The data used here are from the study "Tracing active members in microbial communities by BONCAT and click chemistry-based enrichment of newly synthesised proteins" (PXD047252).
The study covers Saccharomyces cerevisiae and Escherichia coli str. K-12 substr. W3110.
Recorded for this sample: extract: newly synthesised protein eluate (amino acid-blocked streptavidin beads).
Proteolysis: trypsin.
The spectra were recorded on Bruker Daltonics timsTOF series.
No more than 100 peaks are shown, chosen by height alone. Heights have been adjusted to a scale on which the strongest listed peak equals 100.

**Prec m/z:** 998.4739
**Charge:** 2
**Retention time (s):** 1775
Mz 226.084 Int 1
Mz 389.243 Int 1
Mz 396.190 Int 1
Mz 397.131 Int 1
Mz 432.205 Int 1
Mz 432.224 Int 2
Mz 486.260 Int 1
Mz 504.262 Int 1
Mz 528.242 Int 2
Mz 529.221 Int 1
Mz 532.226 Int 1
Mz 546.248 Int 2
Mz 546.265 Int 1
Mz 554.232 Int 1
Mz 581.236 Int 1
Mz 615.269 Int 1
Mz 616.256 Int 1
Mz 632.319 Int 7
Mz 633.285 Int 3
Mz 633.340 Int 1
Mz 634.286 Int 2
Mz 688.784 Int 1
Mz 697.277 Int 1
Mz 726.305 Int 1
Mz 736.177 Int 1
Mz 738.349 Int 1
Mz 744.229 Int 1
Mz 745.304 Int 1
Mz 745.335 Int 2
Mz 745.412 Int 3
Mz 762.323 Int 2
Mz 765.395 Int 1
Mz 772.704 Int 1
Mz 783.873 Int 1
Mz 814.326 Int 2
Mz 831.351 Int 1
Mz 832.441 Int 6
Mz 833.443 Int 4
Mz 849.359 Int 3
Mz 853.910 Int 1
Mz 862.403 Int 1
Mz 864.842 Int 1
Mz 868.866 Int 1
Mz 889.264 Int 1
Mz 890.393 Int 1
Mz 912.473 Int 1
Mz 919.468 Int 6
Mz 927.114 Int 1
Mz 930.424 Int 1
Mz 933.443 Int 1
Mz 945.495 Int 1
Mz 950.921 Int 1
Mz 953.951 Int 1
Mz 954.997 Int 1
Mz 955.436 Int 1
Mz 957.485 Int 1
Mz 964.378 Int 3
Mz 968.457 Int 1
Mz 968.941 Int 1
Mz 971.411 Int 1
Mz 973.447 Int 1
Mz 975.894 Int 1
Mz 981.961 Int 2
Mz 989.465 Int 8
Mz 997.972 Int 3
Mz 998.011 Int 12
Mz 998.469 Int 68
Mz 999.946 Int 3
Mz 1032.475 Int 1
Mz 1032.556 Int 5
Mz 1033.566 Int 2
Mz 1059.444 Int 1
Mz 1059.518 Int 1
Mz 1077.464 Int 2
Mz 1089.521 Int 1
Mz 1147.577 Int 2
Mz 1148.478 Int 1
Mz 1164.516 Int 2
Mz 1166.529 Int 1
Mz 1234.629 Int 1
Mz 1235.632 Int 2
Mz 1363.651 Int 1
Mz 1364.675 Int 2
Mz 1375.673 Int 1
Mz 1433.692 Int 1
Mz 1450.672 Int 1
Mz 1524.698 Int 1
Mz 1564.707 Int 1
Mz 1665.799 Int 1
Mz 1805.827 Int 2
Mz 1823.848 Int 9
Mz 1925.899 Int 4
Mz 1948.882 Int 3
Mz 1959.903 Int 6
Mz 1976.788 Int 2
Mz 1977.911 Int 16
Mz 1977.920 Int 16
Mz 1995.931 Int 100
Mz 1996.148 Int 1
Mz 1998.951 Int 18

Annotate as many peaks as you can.
389.24: y3 +EIK; 504.26: y4 +D; 632.32: y5 +Q; 745.41: y6 +I; 832.44: y7 +S; 919.47: y8 +S; 1032.56: y9 +L; 1147.58: y10 +D; 1234.63: y11 +S; 1363.65: y12 +E; 1450.67: y13 +S; 1564.71: y14 +N; 1665.80: y15 +T; 1823.85: y17 +TG; 432.21: b5; 546.25: b6 +N; 633.29: b7 +S; 762.32: b8 +E; 849.36: b9 +S; 964.38: b10 +D; 1077.46: b11 +L; 1164.52: b12 +S; 486.26: y4-18; 1805.83: y17-18; 953.95: y18-18^2+; 528.24: b6-18; 529.22: b6-17; 615.27: b7-18; 616.26: b7-17; 745.30: b8-17; 831.35: b9-18; 1059.44: b11-18; 989.47: precursor-18^2+; 998.47: precursor^2+; 1995.93: precursor; 634.29: b7 iso1; 833.44: y7 iso1; 1033.57: y9 iso1

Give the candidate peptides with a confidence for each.
#1 ATTGTNSESDLSSIQDEIK - 99%